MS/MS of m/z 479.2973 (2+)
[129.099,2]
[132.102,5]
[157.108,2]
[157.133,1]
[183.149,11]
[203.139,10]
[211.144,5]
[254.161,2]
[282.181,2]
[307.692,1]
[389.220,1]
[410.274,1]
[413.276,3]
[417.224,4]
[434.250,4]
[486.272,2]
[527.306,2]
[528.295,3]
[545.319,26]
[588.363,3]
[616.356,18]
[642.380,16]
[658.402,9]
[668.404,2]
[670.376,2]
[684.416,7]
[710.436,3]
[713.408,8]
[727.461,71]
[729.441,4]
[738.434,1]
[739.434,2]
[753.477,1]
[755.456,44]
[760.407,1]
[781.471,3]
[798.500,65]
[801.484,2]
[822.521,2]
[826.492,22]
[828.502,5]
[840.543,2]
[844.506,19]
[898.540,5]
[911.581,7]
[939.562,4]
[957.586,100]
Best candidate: RPYKPIAL
Confidence: 0.99
Modified residues: none; Monoisotopic mass: 956.5807 Da; Precursor error: -0.7 ppm; Explained intensity: 71%; Bonds covered: 6 of 7; Precursor neutral mass: 956.580 Da; Order not fixed by the main ion series: P5-I6
Matched peaks:
precursor	957.586
a6	727.461
a7	798.500
b6	755.456
b4	545.319
b7	826.492
y2	203.139
y1	132.102
b3	417.224
b4-NH3	528.295
y4	413.276
b2	254.161
y7	801.484
internal PYKP	486.272
internal PIA	282.181
b4-H2O	527.306
b6-NH3	738.434
internal PYK	389.220
internal KPIA	410.274

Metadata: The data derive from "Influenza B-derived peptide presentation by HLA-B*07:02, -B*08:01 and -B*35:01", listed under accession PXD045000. The specimen is from Homo sapiens. Recorded for this sample: strain: C1R.B*07:02; material: B-lymphoblastoid cells; genotype: transfected with HLA-B*07:02; treatment: uninfected; extract: HLA class I peptides immunopurified with W6/32 antibody; fraction: pool 7. No protease step here; the peptides were measured undigested. The measurements were made on Q Exactive.